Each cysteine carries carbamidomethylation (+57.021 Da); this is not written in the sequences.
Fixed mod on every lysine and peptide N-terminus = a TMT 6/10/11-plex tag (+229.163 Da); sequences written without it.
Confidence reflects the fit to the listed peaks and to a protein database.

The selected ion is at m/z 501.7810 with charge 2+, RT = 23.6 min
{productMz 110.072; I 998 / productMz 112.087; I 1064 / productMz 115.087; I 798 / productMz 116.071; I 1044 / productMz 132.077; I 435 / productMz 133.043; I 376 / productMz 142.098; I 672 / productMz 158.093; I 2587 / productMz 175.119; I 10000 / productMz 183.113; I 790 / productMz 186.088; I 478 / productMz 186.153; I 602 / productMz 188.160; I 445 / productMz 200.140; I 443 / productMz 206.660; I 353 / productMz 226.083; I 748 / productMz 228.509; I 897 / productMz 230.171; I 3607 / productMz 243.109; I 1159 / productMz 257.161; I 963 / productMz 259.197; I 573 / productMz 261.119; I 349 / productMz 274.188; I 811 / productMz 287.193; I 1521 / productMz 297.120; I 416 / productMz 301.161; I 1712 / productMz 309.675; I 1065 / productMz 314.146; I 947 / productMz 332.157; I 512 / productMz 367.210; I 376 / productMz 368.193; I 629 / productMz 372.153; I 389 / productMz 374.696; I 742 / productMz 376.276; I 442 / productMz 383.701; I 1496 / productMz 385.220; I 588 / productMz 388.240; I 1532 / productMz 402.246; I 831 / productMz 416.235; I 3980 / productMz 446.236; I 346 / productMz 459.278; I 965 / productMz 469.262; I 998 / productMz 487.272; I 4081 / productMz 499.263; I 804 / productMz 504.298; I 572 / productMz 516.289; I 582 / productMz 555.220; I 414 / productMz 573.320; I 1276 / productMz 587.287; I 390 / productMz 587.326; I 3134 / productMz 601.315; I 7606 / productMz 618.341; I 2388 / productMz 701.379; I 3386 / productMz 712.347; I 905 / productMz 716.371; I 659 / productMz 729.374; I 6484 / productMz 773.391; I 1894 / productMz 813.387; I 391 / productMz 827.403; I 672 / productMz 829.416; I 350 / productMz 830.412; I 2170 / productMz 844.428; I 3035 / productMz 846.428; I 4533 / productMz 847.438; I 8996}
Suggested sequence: GEANQVR, 0.99
Modified residues: only the fixed ones
Cleavages seen: 6 of 6
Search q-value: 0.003
Measured neutral mass: 1001.547 Da
Cleavage: one end was not made by the enzyme
Peak labels: 112.087 immonium R-NH3; 158.093 y1-NH3; 175.119 y1; 186.088 int. AN; 230.171 intact tag; 243.109 int. NQ; 257.161 y2-NH3; 259.197 a1; 274.188 y2; 287.193 b1; 314.146 int. ANQ; 385.220 y3-NH3; 388.240 a2; 402.246 y3; 416.235 b2; 459.278 a3; 469.262 b3-H2O; 487.272 b3; 499.263 y4-NH3; 516.289 y4; 573.320 a4; 587.326 y5; 601.315 b4; 701.379 a5; 712.347 b5-NH3; 716.371 y6; 729.374 b5

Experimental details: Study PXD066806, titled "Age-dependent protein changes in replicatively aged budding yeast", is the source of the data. This sample is of Saccharomyces cerevisiae origin. Sample conditions: strain: BY4743 (diploid); material: isolated nuclei. Digestion enzyme: trypsin. Tandem mass spectra were obtained on Q Exactive.